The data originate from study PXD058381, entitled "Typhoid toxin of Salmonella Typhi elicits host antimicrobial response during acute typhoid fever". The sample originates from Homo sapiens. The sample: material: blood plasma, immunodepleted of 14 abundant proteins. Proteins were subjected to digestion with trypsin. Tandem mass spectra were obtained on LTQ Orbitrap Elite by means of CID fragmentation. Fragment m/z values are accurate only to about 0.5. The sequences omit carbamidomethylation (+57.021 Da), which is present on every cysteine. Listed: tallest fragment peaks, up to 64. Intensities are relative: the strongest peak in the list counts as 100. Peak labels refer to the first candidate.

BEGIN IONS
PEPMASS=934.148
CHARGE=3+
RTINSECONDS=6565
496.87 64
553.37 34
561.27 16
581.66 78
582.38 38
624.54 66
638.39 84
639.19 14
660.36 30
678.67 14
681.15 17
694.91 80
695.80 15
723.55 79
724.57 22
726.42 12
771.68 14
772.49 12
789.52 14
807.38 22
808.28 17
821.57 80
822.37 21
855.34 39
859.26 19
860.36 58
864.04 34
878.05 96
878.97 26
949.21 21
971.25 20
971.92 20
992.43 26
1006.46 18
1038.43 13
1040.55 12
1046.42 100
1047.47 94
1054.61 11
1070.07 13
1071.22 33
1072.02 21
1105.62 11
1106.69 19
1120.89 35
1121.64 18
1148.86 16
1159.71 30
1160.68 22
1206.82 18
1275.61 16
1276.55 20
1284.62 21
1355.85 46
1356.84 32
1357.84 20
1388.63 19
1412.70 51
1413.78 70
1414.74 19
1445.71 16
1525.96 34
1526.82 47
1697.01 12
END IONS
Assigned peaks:
561.27	y5
660.36	y6
789.52	y7
860.36	y8
1046.42	y9
1159.71	y10
1355.85	y12
678.67	y12(2+)
1412.70	y13
1525.96	y14
1038.43	y19(2+)
726.42	b6
855.34	b7
992.43	b8
496.87	b8(2+)
1105.62	b9
553.37	b9(2+)
581.66	b10(2+)
1275.61	b11
638.39	b11(2+)
1388.63	b12
694.91	b12(2+)
1445.71	b13
723.55	b13(2+)
821.57	b15(2+)
878.05	b16(2+)
971.25	b17(2+)
1006.46	b18(2+)
1071.22	b19(2+)
1120.89	b20(2+)
1206.82	b22(2+) or y22-18(2+)
1160.68	y10 isotope
1356.84	y12 isotope
What it could be:
1. (fo)-ERGPEEEHLGILGPVIWAEVGDTIR - 65%